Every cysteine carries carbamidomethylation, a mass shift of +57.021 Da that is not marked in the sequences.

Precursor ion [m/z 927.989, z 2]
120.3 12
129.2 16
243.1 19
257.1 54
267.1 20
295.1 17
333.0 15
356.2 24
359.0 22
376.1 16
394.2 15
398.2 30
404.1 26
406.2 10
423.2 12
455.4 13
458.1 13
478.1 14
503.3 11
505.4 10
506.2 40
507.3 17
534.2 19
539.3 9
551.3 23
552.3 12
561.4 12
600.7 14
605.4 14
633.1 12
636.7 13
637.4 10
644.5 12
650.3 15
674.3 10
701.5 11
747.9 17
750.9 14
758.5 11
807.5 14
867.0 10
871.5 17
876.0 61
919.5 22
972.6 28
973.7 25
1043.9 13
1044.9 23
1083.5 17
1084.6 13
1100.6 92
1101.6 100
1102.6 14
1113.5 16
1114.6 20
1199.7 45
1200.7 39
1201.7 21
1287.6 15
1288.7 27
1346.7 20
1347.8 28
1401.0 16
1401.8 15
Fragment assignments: y9 1113.5 | y11 +SS 1287.6 | y11 2+ 644.5 | b2 +EI 243.1 | b3 +L 356.2 | b4 +V 455.4
Match: EILVISSPEHLGNYQR
Probability: 90%
PTMs: none
Formula: C82H131N23O26
Calculated mass: 1853.9636 Da
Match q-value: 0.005
Neutral mass: 1853.963 Da
Residues the ladder does not order: E1-I2, P8-R16

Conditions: The specimen is from Methylorubrum extorquens PA1. Sample details: strain: PA1; material: bacterial cells. Digest: trypsin. Spectra were acquired by HCD fragmentation; the instrument was Orbitrap Fusion. Expect fragment mass errors of up to 0.5 m/z.